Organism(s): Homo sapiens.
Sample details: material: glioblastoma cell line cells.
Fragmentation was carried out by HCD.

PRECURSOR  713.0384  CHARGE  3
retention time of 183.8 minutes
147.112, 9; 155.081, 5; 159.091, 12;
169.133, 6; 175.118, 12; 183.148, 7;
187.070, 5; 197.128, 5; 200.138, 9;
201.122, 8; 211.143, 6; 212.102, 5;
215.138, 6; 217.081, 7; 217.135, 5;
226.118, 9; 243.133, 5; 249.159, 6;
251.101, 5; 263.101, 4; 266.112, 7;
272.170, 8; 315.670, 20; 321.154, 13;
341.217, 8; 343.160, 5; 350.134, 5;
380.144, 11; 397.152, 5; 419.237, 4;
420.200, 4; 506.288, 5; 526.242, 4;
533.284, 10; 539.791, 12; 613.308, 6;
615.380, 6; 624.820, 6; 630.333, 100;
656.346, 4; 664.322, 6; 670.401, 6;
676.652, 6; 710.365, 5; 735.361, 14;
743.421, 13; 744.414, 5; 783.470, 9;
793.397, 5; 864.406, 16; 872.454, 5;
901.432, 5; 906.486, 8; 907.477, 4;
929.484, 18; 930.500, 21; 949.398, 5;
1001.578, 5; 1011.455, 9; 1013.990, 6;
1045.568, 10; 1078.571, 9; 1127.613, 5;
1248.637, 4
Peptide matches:
#1 KLTQAQIFDYGEIPNFPR, high
Modified residues: none
Molecular formula: C99H149N25O28
Intensity explained: 48%
Bonds covered: 11 of 17
Species: Homo sapiens
Precursor neutral mass: 2136.093 Da
Fragment assignments:
175.118 → y1
183.148 → internal IP-CO
187.070 → internal GE
197.128 → internal LT-H2O
211.143 → internal IP
212.102 → internal PN
215.138 → internal LT
243.133 → internal EI
263.101 → internal FD
272.170 → y2
315.670 → y5^2
350.134 → internal YGE
419.237 → y3
533.284 → y4
613.308 → y5-NH3
624.820 → b11-NH3^2
630.333 → y5
670.401 → b6
743.421 → y6
783.470 → b7
872.454 → y7
929.484 → y8
1045.568 → b9
1248.637 → b11-NH3